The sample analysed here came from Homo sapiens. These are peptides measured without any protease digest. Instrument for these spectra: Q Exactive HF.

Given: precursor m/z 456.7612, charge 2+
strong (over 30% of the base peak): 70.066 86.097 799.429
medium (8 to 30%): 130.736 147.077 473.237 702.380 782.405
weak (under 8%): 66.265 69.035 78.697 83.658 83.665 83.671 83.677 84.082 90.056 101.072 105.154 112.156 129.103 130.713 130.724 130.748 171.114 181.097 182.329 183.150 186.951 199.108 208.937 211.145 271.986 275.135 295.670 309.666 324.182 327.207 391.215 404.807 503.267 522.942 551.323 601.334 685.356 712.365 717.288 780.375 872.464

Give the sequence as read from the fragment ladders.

Precursor neutral mass is 911.508 Da (m/z 456.7612, charge state 2+).

The y series goes from the C-terminus, and its starting value is water plus a proton (19.018):
y1 90.056: +71.038 = A
y2 147.077: +57.021 = G
y3 275.135: +128.058 = Q
y5 473.237: +198.102 = tentatively P + T, order unknown
y6 601.334: +128.097 = K
y7 702.380: +101.046 = T
y8 799.429: +97.049 = P
From the last y ion to the whole peptide (MH+): 113.09 = L/I

These steps get as far as LPTK(198.102 Da)QGA, leaving the gaps open. Leu and Ile weigh the same, so both are written L.

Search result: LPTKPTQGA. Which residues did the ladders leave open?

The gap of 198.102 is PT, calculated 198.100.
The peptide's calculated mass is 911.508 Da.

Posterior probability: 99%
Fragment matches:
imm(P)	70.066
imm(K-NH3)	84.082
imm(L/I)	86.097
y1	90.056
imm(Q)	101.072
y2	147.077
int. PT-CO	171.114
int. PT-H2O	181.097
a2	183.150
int. PT	199.108
b2	211.145
y3	275.135
int. PTK	327.207
y8-H2O++	391.215
y5	473.237
y6	601.334
y7-NH3	685.356
y7	702.380
y8-NH3	782.405
y8	799.429